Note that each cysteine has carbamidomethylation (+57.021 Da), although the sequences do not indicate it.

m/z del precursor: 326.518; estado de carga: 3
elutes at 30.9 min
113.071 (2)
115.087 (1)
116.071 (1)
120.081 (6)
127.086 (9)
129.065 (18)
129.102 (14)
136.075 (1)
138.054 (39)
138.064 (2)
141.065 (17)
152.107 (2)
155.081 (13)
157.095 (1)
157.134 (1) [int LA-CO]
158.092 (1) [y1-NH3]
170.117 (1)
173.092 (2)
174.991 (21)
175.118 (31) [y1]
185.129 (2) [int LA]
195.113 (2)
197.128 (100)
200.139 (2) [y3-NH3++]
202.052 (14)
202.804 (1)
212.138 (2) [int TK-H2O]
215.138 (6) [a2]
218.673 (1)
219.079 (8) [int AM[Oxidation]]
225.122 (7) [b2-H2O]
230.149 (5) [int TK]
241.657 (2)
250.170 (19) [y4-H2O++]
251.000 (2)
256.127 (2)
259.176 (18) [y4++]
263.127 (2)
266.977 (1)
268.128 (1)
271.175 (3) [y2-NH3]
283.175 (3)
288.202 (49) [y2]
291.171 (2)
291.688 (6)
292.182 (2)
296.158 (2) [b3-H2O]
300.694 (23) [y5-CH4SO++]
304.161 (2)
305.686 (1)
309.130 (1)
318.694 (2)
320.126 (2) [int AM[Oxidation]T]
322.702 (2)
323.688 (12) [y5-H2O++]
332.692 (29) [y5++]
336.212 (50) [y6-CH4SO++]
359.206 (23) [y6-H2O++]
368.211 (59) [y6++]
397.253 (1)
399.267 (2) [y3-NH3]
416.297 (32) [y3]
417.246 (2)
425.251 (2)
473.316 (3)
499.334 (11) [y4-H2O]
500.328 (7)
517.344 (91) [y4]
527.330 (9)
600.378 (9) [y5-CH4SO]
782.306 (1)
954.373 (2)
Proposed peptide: ELAM[Oxidation]TKLR (confidence 99%)
Modifications: oxidation on M4 | Chemical formula: C41H76N12O13S | Theoretical neutral mass: 976.5376 Da | Share of listed intensity explained: 60% | Bond coverage: 6 of 7 | Protein: Peptide chain release factor 1-like, mitochondrial (MTRF1L, Q9UGC7) | Protein positions: 285-292 | Neutral mass: 976.532 Da | Order not fixed by the main ion series: E1-L2

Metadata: In terms of species, the sample is from Homo sapiens. Digestion of the proteins employed trypsin. Fragmentation type: HCD.